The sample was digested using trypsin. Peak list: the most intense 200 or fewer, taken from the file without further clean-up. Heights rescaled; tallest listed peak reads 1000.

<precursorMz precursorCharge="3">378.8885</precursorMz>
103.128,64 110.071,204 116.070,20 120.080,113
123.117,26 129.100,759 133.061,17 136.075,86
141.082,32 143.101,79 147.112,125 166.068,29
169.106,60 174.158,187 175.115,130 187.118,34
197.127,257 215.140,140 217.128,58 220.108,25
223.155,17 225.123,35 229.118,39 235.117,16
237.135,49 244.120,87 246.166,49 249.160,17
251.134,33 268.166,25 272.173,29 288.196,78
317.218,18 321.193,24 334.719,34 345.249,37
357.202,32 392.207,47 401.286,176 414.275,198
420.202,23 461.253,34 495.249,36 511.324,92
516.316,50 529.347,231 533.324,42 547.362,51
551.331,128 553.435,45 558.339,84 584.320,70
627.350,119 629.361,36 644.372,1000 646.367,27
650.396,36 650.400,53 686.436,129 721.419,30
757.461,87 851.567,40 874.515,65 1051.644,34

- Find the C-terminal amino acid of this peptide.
  That is lysine (K).

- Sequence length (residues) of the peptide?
  The peptide has 10 residues.

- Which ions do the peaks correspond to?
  {"110.071": "H immonium", "147.112": "y1", "215.140": "a2", "225.123": "b2-H2O", "317.218": "y3", "414.275": "y4", "551.331": "y5", "584.320": "b5", "650.400": "y6", "874.515": "y8-H2O"}

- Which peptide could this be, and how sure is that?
  #1 ELEIVHPAVK (0.99)